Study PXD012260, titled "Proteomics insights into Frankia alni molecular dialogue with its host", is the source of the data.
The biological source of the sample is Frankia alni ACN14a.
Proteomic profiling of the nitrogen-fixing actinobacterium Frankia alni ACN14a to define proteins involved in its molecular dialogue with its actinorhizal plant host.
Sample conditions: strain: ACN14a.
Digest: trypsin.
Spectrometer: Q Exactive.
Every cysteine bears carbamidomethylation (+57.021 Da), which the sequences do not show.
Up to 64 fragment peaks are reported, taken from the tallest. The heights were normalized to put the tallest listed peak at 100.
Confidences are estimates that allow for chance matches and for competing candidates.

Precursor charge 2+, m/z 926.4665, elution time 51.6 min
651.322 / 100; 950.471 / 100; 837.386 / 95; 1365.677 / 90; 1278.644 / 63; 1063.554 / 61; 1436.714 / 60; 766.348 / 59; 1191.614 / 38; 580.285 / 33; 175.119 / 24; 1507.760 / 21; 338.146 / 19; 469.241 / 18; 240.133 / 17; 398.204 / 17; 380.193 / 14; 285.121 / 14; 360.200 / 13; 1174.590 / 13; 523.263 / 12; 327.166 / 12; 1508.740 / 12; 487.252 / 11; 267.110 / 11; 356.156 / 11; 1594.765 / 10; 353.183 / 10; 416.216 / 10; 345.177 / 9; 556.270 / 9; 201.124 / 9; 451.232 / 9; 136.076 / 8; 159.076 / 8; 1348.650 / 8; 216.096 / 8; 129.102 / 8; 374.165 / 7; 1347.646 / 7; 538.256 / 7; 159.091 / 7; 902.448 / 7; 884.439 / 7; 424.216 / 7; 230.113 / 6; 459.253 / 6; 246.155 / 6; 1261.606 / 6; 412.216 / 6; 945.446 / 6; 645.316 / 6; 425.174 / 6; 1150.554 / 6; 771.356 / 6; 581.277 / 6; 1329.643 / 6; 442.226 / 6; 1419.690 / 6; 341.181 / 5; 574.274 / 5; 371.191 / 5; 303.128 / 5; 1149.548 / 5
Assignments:
136.076: imm Y
159.076: internal-SA
175.119: y1
201.124: internal-SL
216.096: internal-SQ
230.113: internal-SAA
240.133: b3-H2O
246.155: y2
285.121: internal-SSQ-H2O
303.128: internal-SSQ
327.166: b4-H2O
345.177: b4
360.200: y3
371.191: internal-LADA
374.165: internal-ASSQ
398.204: b5-H2O
416.216: b5
459.253: a6
469.241: b6-H2O
487.252: b6
523.263: y4
556.270: b7-H2O
580.285: y5
651.322: y6
766.348: y7
837.386: y8
950.471: y9
1063.554: y10
1174.590: y11-NH3
1191.614: y11
1278.644: y12
1348.650: y13-NH3
1365.677: y13
1419.690: y14-NH3
1436.714: y14
1507.760: y15
Putative IDs:
* GSLSAASSQLLADAGYNAR (confident, 99%)
Monoisotopic mass: 1850.9123 Da
Error: +3.3 ppm
Intensity explained: 82%
Backbone bonds with an ion: 15 of 18
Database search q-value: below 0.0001
Source protein: ATP phosphoribosyltransferase (hisG, Q0RBH3)
Protein positions: 12-30
Organism: Frankia alni
Observed mass: 1850.918 Da